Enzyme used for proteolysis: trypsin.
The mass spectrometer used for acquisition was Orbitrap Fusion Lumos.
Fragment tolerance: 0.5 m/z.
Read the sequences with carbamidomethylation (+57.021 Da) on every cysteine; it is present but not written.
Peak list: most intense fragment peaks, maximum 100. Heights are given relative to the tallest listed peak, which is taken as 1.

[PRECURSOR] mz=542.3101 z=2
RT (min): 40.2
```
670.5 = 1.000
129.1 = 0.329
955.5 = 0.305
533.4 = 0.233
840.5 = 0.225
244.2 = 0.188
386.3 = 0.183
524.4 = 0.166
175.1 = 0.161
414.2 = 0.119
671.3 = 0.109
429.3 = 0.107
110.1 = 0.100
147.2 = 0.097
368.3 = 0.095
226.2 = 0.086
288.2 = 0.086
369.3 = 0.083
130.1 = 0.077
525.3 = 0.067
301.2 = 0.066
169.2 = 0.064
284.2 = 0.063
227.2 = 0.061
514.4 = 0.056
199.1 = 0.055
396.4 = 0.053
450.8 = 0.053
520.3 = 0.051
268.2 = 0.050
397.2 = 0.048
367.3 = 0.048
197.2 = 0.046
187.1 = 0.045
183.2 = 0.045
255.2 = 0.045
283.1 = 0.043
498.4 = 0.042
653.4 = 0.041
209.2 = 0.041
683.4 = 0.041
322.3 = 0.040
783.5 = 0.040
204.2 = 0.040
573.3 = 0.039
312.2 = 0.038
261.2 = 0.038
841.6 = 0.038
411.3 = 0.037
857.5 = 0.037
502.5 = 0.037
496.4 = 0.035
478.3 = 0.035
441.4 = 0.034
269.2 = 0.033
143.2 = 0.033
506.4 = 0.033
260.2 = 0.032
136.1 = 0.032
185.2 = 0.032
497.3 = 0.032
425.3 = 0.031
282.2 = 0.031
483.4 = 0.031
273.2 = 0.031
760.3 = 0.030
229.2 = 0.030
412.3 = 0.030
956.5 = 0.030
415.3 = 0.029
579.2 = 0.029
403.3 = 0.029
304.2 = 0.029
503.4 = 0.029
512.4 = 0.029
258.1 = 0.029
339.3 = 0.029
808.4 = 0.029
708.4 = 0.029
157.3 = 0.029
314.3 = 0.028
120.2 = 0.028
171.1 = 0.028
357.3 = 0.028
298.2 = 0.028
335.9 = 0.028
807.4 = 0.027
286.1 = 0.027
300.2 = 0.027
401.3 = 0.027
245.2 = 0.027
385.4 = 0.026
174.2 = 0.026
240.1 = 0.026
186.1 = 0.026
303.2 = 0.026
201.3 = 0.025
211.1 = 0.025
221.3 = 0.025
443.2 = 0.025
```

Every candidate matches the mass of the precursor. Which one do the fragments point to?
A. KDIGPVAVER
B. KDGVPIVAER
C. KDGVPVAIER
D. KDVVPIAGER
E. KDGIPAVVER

Answer E: KDGIPAVVER. Compare the matched b and y ions: 12 for A, 9 for B, 10 for C, 7 for D and 14 for E.

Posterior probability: 0.99
Assignments: 175.1 -> y1, 226.2 -> b2-18, 244.2 -> b2, 273.2 -> a3, 283.1 -> b3-18, 284.2 -> b3-17, 286.1 -> y2-18, 301.2 -> b3, 304.2 -> y2, 386.3 -> a4, 403.3 -> y3, 414.2 -> b4, 415.3 -> b4 isotope, 533.4 -> precursor-18^2+, 573.3 -> y5, 670.5 -> y6, 671.3 -> y6 isotope, 783.5 -> y7, 840.5 -> y8, 841.6 -> y8 isotope, 955.5 -> y9, 956.5 -> y9 isotope